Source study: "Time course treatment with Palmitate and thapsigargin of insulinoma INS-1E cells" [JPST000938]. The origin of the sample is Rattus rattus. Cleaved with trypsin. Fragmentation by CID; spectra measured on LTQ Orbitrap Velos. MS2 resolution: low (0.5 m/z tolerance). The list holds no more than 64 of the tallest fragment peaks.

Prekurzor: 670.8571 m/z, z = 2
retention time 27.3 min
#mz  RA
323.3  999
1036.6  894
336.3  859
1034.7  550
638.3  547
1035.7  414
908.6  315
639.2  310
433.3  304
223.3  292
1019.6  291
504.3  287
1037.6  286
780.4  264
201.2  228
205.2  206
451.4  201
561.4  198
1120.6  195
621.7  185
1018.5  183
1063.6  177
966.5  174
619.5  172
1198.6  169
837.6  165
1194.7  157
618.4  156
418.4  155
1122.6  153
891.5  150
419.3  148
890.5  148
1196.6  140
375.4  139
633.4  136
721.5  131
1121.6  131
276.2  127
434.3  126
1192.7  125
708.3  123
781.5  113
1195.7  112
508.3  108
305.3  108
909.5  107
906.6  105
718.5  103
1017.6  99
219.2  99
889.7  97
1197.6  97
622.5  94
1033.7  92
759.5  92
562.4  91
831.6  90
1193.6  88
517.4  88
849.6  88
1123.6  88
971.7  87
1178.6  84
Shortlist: {"(itraq8)-QQFEETVR": 0.90}
Theoretical neutral mass: 1339.7039 Da | Protein: Golgin subfamily A member 7 (Golga7, Q6AYQ1)
Peak annotations: [(375.4, "y3"), (433.3, "b1"), (504.3, "y4"), (561.4, "b2"), (562.4, "b2 iso1"), (633.4, "y5"), (780.4, "y6"), (781.5, "y6 iso1"), (837.6, "b4"), (890.5, "y7-H2O"), (908.6, "y7"), (909.5, "y7 iso1"), (966.5, "b5")]